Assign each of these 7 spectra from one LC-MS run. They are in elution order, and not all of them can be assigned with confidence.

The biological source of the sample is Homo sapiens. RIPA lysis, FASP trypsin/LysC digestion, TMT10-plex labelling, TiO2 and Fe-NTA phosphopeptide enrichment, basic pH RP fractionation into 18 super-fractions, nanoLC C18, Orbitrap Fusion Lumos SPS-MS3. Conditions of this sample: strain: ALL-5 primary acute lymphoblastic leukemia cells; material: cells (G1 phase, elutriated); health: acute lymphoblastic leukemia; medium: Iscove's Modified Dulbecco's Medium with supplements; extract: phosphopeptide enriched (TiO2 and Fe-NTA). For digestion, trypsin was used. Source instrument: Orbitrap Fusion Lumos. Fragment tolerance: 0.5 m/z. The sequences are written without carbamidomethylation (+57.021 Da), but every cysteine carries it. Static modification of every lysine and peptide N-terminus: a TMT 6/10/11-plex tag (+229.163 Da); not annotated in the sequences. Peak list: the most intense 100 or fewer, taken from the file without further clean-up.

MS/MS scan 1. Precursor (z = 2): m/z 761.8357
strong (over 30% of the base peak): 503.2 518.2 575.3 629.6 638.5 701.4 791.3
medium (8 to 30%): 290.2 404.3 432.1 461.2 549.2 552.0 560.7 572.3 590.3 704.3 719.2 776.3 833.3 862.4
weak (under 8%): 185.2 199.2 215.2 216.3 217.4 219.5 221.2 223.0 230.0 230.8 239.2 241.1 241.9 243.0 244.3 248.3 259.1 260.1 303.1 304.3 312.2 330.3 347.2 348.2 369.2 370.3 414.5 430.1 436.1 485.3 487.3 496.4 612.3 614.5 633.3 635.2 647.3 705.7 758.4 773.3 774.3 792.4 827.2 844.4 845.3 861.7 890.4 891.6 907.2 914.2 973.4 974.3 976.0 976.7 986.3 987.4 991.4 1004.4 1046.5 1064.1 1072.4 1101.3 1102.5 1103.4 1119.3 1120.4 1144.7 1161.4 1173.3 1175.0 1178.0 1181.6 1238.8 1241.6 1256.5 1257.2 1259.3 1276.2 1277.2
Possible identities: not identified

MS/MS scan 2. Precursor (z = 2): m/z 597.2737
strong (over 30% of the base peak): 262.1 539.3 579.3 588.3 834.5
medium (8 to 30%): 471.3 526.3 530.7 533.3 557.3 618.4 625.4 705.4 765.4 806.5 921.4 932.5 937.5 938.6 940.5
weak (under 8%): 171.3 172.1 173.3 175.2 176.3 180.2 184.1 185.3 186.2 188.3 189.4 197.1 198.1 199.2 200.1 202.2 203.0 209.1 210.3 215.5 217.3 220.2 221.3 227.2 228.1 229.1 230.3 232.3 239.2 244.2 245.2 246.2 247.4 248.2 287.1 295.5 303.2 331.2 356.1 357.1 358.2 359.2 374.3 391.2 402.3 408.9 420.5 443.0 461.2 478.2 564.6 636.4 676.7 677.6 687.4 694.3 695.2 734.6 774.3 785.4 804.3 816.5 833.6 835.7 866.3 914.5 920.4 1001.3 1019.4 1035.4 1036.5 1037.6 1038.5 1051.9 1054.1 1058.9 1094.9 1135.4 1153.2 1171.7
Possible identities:
#1 TAS[Phospho]FSESR (confidence 99%)
Chemical formula: C44[13C]4H78N12[15N]O20P
Explained peaks: y1+ = 175.2 | y2-H2O+ = 244.2 | y2-NH3+ = 245.2 | y2+ = 262.1 | b1+ = 331.2 | y3+ = 391.2 | b2+ = 402.3 | y4-NH3+ = 461.2 | b3-H3PO4+ = 471.3 | y4+ = 478.2 | p-H2O++ = 588.3 | b4-H3PO4+ = 618.4 | y5+ = 625.4 | y6-H3PO4+ = 694.3 | y6-H3PO4+ M+1 = 695.2 | b5-H3PO4+ = 705.4 | y7-H3PO4+ = 765.4 | b6-H3PO4+ = 834.5 | b6-H2O+ = 914.5 | b7-H3PO4+ = 921.4 | b6+ = 932.5

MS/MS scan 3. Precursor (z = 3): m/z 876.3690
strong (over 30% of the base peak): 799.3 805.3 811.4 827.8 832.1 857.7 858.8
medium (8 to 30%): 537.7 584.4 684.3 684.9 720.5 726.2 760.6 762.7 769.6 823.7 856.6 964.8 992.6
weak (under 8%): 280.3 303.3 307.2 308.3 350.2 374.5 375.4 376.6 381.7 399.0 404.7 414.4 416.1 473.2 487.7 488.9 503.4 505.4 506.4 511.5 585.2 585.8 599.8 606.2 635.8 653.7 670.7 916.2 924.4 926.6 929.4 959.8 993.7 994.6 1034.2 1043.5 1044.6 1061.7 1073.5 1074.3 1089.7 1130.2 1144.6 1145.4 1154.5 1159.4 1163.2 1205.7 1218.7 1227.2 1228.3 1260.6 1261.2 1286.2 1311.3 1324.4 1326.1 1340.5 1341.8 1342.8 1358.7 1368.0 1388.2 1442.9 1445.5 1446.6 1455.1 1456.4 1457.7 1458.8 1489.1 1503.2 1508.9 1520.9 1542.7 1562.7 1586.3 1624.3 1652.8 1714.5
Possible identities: unassigned

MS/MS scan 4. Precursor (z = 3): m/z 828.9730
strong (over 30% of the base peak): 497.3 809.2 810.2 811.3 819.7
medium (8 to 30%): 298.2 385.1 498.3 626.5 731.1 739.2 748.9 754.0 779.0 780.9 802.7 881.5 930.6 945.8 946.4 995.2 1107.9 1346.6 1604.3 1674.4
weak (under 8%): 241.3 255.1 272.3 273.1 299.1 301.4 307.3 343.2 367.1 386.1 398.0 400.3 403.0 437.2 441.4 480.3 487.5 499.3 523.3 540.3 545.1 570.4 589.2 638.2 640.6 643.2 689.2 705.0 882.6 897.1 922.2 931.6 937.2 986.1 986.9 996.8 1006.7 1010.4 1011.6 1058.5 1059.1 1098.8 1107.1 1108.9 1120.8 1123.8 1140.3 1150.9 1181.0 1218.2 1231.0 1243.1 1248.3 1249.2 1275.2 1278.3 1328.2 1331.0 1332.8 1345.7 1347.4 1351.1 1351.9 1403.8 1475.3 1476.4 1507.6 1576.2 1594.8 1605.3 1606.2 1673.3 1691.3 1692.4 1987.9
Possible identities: none found

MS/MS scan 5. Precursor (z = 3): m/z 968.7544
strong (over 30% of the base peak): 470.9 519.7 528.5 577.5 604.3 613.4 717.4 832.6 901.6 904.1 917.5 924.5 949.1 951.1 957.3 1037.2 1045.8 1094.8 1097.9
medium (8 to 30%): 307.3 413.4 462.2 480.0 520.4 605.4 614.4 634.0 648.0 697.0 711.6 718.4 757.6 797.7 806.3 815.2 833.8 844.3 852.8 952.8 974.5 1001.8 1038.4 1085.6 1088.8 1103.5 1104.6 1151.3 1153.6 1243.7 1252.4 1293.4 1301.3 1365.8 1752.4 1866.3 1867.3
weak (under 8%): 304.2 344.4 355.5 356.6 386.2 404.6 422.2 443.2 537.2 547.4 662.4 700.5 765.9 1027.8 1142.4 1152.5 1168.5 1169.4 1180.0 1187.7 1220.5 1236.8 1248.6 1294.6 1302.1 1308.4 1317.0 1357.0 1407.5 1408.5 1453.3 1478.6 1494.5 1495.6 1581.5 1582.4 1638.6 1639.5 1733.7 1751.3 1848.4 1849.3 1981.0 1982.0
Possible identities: no peptide assigned

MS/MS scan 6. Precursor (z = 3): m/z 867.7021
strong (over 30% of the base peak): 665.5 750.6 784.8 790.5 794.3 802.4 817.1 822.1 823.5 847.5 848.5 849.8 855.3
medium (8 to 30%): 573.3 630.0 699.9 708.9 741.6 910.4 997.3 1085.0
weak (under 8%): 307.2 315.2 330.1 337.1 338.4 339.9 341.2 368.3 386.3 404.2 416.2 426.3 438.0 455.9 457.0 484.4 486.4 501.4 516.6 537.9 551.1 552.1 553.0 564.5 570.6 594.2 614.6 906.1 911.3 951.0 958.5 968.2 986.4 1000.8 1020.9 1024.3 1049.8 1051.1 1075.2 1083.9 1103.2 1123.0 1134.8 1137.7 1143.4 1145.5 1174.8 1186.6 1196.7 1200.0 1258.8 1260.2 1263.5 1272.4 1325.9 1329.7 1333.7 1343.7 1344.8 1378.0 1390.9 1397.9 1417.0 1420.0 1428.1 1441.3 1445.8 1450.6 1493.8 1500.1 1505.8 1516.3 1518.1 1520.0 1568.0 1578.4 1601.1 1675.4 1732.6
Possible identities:
#1 SVSTSSPAGAAIASTS[Phospho]GASNNS[Phospho]SSN (confidence 10%)
#2 SVSTSSPAGAAIASTS[Phospho]GASNNSS[Phospho]SN (confidence 10%)
#3 SVSTSSPAGAAIASTS[Phospho]GASNNSSS[Phospho]N (confidence 10%)
#4 SVSTSSPAGAAIASTSGASNNS[Phospho]SS[Phospho]N (confidence 10%)
Explained peaks (top candidate): b11++ = 573.3 | b12++ = 630.0 | b13++ = 665.5 | b14-H2O++ = 699.9 | b14++ = 708.9 | b15-H2O++ = 750.6 | b16-H3PO4++ = 794.3 | a7+ = 847.5 | b20-H3PO4++ = 958.5 | y10-H3PO4+ = 986.4 | b11+ = 1145.5 | b12+ = 1258.8

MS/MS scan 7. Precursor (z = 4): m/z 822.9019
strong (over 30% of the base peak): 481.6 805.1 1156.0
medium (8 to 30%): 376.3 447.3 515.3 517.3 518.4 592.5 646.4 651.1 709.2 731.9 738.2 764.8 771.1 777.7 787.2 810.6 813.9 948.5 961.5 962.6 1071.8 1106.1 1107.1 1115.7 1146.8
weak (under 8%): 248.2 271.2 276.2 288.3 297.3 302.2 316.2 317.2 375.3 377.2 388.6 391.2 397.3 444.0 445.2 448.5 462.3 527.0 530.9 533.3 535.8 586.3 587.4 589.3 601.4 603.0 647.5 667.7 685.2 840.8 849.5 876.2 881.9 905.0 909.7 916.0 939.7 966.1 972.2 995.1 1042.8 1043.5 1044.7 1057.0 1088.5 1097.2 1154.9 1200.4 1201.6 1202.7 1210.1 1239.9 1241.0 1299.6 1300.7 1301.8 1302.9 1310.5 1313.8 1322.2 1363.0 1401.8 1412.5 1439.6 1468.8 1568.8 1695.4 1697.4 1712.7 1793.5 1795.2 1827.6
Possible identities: no peptide assigned